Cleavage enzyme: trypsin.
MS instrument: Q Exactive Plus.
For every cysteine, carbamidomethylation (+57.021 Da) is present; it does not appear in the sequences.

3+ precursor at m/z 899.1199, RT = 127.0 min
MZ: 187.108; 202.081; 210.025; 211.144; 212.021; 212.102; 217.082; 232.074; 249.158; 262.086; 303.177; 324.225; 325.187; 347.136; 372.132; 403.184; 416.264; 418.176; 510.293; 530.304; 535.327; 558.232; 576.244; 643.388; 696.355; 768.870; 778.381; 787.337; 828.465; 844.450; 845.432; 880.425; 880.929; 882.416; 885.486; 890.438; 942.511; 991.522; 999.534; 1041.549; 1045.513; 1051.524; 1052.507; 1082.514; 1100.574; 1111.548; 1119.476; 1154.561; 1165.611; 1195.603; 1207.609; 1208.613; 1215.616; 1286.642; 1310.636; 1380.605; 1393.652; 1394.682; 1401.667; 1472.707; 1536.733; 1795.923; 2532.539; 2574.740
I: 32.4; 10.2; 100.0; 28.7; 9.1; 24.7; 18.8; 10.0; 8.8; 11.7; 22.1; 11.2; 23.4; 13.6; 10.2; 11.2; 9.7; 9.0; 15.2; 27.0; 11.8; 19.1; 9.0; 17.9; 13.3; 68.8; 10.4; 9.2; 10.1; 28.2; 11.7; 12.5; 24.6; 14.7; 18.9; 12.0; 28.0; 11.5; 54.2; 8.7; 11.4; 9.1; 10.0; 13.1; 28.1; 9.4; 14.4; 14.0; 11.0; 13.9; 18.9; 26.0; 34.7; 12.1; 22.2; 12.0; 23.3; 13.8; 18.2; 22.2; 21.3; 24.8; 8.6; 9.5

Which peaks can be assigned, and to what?
303.177 [y2 +QR] | 416.264 [y3 +I] | 530.304 [y4 +N] | 643.388 [y5 +L] | 828.465 [y7 +NA] | 885.486 [y8 +G] | 942.511 [y9 +G] | 999.534 [y10 +G] | 1100.574 [y11 +T] | 1215.616 [y12 +D] | 1286.642 [y13 +A] | 1401.667 [y14 +D] | 1472.707 [y15 +A] | 1795.923 [y18 +PII] | 187.108 [b2 +SV] | 347.136 [b3 +C] | 418.176 [b4 +A] | 576.244 [b6 +SA] | 787.337 [b8 +PN] | 558.232 [b6-H2O] | 882.416 [b9-H2O] | 324.225 [internal-IPI] | 325.187 [internal-PNI] | 510.293 [internal-PIIAD] | 535.327 [internal-PNIPI]

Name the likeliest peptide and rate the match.
SVCASAPNIPIIADADTGGGNALNIQR, 0.99